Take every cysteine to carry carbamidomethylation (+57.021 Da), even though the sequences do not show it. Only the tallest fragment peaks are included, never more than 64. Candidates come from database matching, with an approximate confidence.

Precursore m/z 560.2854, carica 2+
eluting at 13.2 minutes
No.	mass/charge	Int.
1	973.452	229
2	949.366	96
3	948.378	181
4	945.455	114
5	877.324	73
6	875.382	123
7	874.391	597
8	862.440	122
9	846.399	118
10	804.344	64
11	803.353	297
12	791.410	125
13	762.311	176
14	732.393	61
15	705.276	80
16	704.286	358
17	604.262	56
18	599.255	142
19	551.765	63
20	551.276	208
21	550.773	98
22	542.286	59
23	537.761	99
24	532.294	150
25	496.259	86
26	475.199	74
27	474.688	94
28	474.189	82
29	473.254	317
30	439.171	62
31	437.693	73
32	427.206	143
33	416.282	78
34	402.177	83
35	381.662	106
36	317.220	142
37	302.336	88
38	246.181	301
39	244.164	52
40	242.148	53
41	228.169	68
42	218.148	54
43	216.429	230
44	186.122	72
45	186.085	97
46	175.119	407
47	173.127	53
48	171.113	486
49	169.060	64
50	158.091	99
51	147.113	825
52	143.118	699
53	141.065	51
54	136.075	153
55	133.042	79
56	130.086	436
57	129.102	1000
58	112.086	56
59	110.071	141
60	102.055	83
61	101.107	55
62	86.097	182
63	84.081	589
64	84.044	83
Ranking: {"SRDDTEVAVK": 0.99}
Mods: none
Calculated mass: 1118.5568 Da
Error: -0.5 ppm
Explained intensity: 50%
Bond coverage: 5 of 9
Protein: Kinase/ CMGC CLK (QR46_0622, A0A132NZ07)
Location: 67-76
Organism: Giardia duodenalis
Observed mass: 1118.556 Da
Fragment annotation: y1 (147.113), y2 (246.181), y3 (317.220), y4 (416.282), b4 (474.189), b6 (704.286), b7 (803.353), b7++ (402.177), b8 (874.391), b8++ (437.693), b9 (973.452), y1-H2O (129.102), y1-NH3 (130.086), y2-H2O (228.169), a8 (846.399), parent-H2O++ (551.276), parent-NH3++ (551.765), imm(E-H2O) (84.044), imm(K-NH3) (84.081), imm(K) (101.107), imm(E) (102.055), imm(R-NH3) (112.086)

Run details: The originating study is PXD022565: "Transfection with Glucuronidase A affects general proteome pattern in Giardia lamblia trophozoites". Sample from Giardia duodenalis assemblage B. Recorded for this sample: strain: WBC6; material: trophozoites; genotype: wild type (untransfected); medium: modified TYI-S-33. The digesting enzyme was trypsin. Data were collected with HCD fragmentation on Q Exactive HF.